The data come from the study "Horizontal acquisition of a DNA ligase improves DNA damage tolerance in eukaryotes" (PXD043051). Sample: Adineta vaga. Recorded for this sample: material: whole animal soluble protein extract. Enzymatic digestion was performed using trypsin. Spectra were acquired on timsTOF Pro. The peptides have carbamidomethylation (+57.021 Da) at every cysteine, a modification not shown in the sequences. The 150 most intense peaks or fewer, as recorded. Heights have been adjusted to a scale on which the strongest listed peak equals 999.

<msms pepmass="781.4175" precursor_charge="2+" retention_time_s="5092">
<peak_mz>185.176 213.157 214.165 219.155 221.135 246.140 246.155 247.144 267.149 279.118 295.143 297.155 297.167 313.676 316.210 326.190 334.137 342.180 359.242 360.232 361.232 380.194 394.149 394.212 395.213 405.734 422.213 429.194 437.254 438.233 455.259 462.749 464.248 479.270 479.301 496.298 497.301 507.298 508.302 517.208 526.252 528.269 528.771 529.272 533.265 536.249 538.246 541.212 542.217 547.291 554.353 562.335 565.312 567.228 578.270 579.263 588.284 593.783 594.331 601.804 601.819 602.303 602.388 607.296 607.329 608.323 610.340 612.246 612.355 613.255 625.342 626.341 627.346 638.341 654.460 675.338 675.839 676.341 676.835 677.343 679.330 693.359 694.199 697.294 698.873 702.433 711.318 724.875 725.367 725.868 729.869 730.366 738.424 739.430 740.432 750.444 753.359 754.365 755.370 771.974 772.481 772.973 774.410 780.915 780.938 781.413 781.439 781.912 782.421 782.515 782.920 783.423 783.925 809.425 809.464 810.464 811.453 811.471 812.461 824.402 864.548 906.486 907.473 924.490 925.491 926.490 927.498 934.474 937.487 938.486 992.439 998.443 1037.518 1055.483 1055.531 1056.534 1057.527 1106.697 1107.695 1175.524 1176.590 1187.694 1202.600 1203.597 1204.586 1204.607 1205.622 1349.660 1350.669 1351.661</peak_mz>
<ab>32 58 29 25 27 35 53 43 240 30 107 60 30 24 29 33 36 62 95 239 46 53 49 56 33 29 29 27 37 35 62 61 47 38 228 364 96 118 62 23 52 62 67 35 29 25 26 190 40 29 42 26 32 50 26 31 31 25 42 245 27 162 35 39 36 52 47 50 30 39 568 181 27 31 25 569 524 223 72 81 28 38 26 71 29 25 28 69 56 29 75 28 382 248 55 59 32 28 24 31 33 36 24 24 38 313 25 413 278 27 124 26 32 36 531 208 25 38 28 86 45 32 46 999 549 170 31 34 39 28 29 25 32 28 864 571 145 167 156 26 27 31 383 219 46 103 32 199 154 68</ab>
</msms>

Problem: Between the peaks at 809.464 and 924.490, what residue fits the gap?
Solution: The residue mass of aspartate (D) is 115.027, which matches the gap of 115.026.

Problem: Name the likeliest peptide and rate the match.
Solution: LVFFMDAIEHIAR
Confidence: confident, 99%

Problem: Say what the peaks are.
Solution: 213.157 is b2, 246.155 is y2, 247.144 is internal VF, 267.149 is internal FF-CO, 279.118 is internal FM, 295.143 is internal FF, 359.242 is y3, 360.232 is b3, 361.232 is b3 M+1, 380.194 is internal IEH, 394.212 is internal VFF, 395.213 is internal VFF M+1, 462.749 is y8^2, 479.270 is y4-NH3, 479.301 is a4, 496.298 is y4, 497.301 is y4 M+1, 507.298 is b4, 508.302 is b4 M+1, 528.269 is y9^2, 528.771 is y9^2 M+1, 529.272 is y9^2 M+2, 541.212 is internal FFMD, 542.217 is internal FFMD M+1, 601.804 is y10^2, 602.303 is y10^2 M+1, 607.329 is y5-H2O, 610.340 is a5, 625.342 is y5, 626.341 is y5 M+1, 627.346 is y5 M+2, 638.341 is b5, 675.338 is y11^2, 675.839 is y11^2 M+1, 676.341 is y11^2 M+2, 724.875 is y12^2, 725.367 is a6, 738.424 is y6, 739.430 is y6 M+1, 740.432 is y6 M+2, 753.359 is b6, 754.365 is b6 M+1, 755.370 is b6 M+2, 781.413 is precursor^2, 781.912 is precursor^2 M+1, 809.464 is y7, 810.464 is y7 M+1, 811.471 is y7 M+2, 824.402 is b7, 906.486 is y8-H2O, 907.473 is y8-NH3, 924.490 is y8, 925.491 is y8 M+1, 926.490 is y8 M+2, 927.498 is y8 M+3, 937.487 is b8, 938.486 is b8 M+1, 1037.518 is y9-H2O, 1055.531 is y9, 1056.534 is y9 M+1, 1202.600 is y10, 1203.597 is y10 M+1, 1204.607 is y10 M+2, 1349.660 is y11, 1350.669 is y11 M+1, 1351.661 is y11 M+2